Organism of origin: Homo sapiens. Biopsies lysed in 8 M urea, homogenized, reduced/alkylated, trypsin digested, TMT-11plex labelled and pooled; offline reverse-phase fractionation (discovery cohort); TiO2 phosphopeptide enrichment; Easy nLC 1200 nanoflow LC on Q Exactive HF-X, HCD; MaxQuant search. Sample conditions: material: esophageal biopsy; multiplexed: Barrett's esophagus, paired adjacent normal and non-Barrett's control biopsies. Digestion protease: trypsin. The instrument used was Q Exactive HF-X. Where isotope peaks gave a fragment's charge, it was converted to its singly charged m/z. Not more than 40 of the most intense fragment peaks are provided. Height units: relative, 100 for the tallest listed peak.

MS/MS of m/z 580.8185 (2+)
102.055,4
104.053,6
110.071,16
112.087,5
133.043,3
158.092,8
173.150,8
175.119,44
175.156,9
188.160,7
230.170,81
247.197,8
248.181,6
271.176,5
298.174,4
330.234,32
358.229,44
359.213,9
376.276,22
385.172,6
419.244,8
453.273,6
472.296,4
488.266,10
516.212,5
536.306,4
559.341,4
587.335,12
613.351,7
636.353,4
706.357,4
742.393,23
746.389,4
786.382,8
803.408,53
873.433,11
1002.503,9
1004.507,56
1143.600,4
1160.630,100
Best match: [TMT6plex]-QPGTEMLR, 0.99
Modified residues: a TMT 6/10/11-plex tag on the N-terminus
Explained intensity: 68%
Bonds covered: 6 of 7
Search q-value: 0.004
From protein: Laminin subunit alpha-5 (LAMA5, O15230)
Location: 1668-1675
Precursor neutral mass: 1159.622 Da
Interpreted peaks: 1160.630 = precursor, 230.170 = whole tag, 803.408 = y7, 175.119 = y1, 358.229 = b1, 330.234 = a1, 742.393 = b5, 873.433 = b6, 419.244 = y3, 158.092 = y1-NH3, 786.382 = y7-NH3, 613.351 = b4, 104.053 = imm. M, 385.172 = internal PGTE, 271.176 = y2-NH3, 516.212 = internal PGTEM, 112.087 = imm. R-NH3, 102.055 = imm. E, 706.357 = y6